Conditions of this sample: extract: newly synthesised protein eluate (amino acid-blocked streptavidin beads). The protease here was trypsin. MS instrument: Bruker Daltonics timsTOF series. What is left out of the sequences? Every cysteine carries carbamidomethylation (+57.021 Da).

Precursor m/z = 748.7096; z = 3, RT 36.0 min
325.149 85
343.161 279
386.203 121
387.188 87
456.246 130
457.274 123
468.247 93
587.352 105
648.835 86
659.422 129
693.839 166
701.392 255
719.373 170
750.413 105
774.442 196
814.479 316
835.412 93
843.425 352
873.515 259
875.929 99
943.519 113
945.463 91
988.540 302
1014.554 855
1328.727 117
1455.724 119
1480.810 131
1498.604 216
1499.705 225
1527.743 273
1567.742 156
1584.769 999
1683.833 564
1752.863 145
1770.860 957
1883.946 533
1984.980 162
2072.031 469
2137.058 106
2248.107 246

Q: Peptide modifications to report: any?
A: Modifications to report: none.

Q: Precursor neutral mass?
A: 2243.107 Da, the result of (m/z minus 1.00728) times 3.

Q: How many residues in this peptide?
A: Peptide length = 21 residues.

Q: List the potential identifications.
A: ATSTISVGYDNFDVDALTARK
P(correct): 99%
Not ruled out: none in contention

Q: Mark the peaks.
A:
- b4-H2O+, 343.16
- b5-H2O+, 456.25
- y6+, 659.42
- y7+, 774.44
- y8+, 873.52
- y9+, 988.54
- y13+, 1527.74
- y14-NH3+, 1567.74
- y14+, 1584.77
- y15+, 1683.83
- y16-H2O+, 1752.86
- y16+, 1770.86
- y17+, 1883.95
- y18+, 1984.98
- y19+, 2072.03

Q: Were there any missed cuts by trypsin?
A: 1, after R20.

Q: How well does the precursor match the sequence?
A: Theoretical m/z = 748.7096, thus error = 0.0 ppm.